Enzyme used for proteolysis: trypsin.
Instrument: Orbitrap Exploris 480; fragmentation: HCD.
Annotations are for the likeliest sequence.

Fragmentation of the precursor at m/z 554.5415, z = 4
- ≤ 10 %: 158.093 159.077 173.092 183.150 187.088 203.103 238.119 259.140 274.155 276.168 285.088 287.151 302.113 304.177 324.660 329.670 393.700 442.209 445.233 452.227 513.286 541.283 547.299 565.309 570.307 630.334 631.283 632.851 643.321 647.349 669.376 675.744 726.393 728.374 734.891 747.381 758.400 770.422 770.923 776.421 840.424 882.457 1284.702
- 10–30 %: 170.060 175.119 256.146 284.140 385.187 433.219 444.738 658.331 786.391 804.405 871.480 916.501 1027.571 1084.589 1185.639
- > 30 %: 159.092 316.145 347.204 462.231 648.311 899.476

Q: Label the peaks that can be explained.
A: 175.119 [y1], 276.168 [y2], 347.204 [y3], 462.231 [y4], 648.311 [y5], 324.660 [y5++], 747.381 [y6], 804.405 [y7], 304.177 [b2], 433.219 [b3], 658.331 [b5], 329.670 [b5++], 786.391 [b6], 393.700 [b6++], 899.476 [b7], 1027.571 [b8], 734.891 [b12++], 158.093 [y1-NH3], 259.140 [y2-NH3], 631.283 [y5-NH3], 316.145 [y5-NH3++], 287.151 [b2-NH3], 385.187 [b6-NH3++], 882.457 [b7-NH3], 630.334 [a5], 758.400 [a6], 871.480 [a7], 159.077 [internal TG], 173.092 [internal AT], 256.146 [internal PW-CO], 284.140 [internal PW], 302.113 [internal WD], 442.209 [internal PWTG], 513.286 [internal KPWT], 159.092 [immonium W]

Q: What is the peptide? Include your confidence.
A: FREPQQLKPWTGVWDATR
Confidence: confident, 99%